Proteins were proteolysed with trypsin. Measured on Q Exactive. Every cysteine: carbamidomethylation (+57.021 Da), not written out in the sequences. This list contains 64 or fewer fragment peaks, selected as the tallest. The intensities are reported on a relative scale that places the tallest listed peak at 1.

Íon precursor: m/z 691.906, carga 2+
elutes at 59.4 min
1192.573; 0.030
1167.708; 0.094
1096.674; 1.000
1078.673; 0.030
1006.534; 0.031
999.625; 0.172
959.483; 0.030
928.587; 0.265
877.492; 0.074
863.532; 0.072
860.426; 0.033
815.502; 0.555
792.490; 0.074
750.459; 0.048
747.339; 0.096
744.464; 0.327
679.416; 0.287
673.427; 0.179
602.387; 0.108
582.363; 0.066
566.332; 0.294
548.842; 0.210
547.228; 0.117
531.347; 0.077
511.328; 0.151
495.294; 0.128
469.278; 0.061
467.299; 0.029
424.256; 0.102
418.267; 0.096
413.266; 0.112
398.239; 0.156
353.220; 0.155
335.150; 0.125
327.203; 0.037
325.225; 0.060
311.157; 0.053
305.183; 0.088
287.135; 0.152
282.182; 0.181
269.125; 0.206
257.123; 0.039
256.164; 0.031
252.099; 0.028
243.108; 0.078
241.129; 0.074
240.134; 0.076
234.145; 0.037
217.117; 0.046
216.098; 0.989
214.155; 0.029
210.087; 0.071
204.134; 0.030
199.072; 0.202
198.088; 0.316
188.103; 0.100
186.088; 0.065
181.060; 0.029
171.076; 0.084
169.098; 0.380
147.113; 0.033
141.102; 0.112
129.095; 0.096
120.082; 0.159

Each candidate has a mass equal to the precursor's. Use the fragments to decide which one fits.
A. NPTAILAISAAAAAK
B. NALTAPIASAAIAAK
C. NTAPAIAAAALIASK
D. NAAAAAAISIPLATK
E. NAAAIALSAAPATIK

Option: C; peptide: NTAPAIAAAALIASK. How many b and y ions does each candidate match? 2 for A, 3 for B, 16 for C, 3 for D and 3 for E.

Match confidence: 99%
Fragment ions: 141.102 (int. AP-CO), 147.113 (y1+), 169.098 (int. AP), 188.103 (a2+), 198.088 (b2-H2O+), 199.072 (b2-NH3+), 216.098 (b2+), 217.117 (y2-NH3+), 234.145 (y2+), 240.134 (int. APA), 256.164 (int. AIA), 269.125 (b3-H2O+), 282.182 (int. PAI), 287.135 (b3+), 305.183 (y3+), 327.203 (int. AIAA), 353.220 (int. APAI), 418.267 (y4+), 424.256 (int. PAIAA), 495.294 (int. PAIAAA), 531.347 (y5+), 548.842 (y12++), 602.387 (y6+), 673.427 (y7+), 744.464 (y8+), 815.502 (y9+), 928.587 (y10+), 999.625 (y11+), 1078.673 (y12-H2O+), 1096.674 (y12+), 1167.708 (y13+)